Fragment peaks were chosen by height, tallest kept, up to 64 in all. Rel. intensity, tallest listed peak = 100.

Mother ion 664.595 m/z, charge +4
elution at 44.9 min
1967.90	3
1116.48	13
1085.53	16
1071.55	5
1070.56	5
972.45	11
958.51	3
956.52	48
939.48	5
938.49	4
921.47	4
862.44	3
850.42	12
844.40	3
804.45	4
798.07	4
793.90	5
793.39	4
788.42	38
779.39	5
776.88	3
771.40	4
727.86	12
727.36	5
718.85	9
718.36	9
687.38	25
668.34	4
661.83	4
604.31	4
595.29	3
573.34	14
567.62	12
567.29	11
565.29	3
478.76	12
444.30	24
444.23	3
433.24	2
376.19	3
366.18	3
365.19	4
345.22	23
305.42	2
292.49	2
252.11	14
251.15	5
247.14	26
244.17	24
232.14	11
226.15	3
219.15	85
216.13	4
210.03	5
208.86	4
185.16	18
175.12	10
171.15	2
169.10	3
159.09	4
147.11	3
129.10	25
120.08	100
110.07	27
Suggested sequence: FVESKSDKWIDIHNPATNEVIGR, confident
Formula: C118H183N33O37; Matched intensity: 71%; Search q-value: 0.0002; Protein: Methylmalonate-semialdehyde/malonate-semialdehyde dehydrogenase [acylating], mitochondrial (ALDH6A1, Q02252); Taxon: Homo sapiens; Order not fixed by the main ion series: F1-V2, S4-K8, W9-I10, P15-A16
Explained peaks: 110.07: Imm-H; 120.08: Imm-F; 159.09: Imm-W; 169.10: int PA; 175.12: y_1; 216.13: int SK; 219.15: a_2; 232.14: y_2; 247.14: b_2; 251.15: int IH; 252.11: int HN; 345.22: y_3; 365.19: int IHN; 376.19: b_3; 444.30: y_4; 478.76: y_9++; 567.29: b_14+++; 567.62: b_14+++ isotope; 573.34: y_5; 604.31: y_11++; 668.34: b_11++; 687.38: y_6; 718.36: y_13++; 771.40: y_7-NH3; 788.42: y_7; 850.42: b_14++; 921.47: b_8; 939.48: y_9-NH3; 956.52: y_9; 1070.56: y_10

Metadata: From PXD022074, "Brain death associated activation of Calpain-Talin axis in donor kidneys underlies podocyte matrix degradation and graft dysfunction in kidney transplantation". The sample was taken from Homo sapiens. Sample conditions: run type: fraction series; material: kidney cortex biopsy, pooled; fraction: gel slice 13. The protease used was trypsin. These spectra were measured on Q Exactive HF.